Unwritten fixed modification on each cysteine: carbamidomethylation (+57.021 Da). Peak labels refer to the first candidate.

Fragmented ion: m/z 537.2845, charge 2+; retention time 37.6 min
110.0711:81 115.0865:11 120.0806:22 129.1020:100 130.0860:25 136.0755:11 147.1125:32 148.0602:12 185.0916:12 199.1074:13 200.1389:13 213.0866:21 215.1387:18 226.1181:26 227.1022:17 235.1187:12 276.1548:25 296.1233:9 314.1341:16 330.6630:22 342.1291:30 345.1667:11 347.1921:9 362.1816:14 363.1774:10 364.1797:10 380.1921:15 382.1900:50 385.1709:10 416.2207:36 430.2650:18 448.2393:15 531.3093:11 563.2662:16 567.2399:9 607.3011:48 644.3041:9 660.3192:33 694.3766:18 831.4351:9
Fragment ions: y1-H2O (129.1020); imm(H) (110.0711); y7(2+) (416.2207); y1 (147.1125); y1-NH3 (130.0860); y6 (694.3766); a2 (215.1387); y4 (430.2650); b3 (380.1921); b3-H2O (362.1816); imm(Y) (136.0755); y5 (531.3093); y7 (831.4351); b5 (644.3041)
Likeliest peptide: EIHYTPSVK
P(correct): 99%
Molecular formula: C49H76N12O15 | Calculated monoisotopic mass: 1072.5553 Da | Precursor mass error: -0.8 ppm | Matched intensity: 45% | Protein: Cell adhesion molecule 2 (CADM2, F1MEW6) | Protein positions: 224-232 | Specificity: one end was not made by the enzyme | Residues whose order the peaks leave open: E1-I2, P6-V8

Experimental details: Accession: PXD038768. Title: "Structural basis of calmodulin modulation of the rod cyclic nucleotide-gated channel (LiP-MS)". This sample is of Bos taurus origin. Experimental condition: material: rod outer segment membranes. The sample was digested using trypsin. Tandem mass spectra were obtained on Orbitrap Exploris 480 by means of HCD fragmentation.